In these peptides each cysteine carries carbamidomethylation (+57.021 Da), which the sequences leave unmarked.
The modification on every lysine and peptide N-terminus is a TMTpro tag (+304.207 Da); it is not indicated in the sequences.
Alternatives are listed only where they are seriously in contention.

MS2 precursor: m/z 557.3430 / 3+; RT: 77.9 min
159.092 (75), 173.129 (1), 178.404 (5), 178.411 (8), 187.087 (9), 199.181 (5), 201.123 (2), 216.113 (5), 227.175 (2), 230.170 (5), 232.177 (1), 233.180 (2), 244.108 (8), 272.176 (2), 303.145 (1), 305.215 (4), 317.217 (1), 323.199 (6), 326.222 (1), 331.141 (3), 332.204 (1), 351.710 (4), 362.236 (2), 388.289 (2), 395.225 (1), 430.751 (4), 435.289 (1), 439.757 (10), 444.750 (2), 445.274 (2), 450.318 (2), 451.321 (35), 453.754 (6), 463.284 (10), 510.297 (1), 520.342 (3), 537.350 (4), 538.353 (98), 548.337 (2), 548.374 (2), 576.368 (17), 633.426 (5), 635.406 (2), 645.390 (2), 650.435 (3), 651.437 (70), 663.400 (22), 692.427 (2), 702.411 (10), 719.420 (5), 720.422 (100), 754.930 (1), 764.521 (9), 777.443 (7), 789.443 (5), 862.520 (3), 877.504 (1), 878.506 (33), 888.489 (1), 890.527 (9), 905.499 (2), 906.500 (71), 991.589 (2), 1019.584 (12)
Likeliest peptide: GTLSGWILSK
Match probability: 99%
Modified residues: only the fixed ones
Formula: C65[13C]14H130N14[15N]4O20
Monoisotopic mass: 1669.0060 Da
Error: +0.7 ppm
Share of listed intensity explained: 84%
Cleavages seen: 9 of 9
Fragment ions: b5 = 720.422, y2 = 538.353, imm(W) = 159.092, b6 = 906.500, y3 = 651.437, y1 = 451.321, a6 = 878.506, b4 = 663.400, b3 = 576.368, b7 = 1019.584, b5-H2O = 702.411, b2 = 463.284, y4 = 764.521, internal-GW = 244.108, internal-GW-CO = 216.113, internal-IL-CO = 199.181, y3-H2O = 633.426, whole tag = 305.215, internal-SGW = 331.141, y2-H2O = 520.342, a3 = 548.374, internal-LS = 201.123, b4-H2O = 645.390, b1 = 362.236, a5 = 692.427, internal-IL = 227.175, b2-H2O = 445.274, a4 = 635.406, a7 = 991.589, internal-LS-CO = 173.129, b6-H2O = 888.489, a2 = 435.289, y3-H2O(2+) = 317.217, y3(2+) = 326.222

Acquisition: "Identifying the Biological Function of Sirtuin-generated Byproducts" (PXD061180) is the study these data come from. Taxonomy: Homo sapiens. Digestion protease: trypsin. Fragmentation by HCD; spectra measured on Orbitrap Fusion Lumos.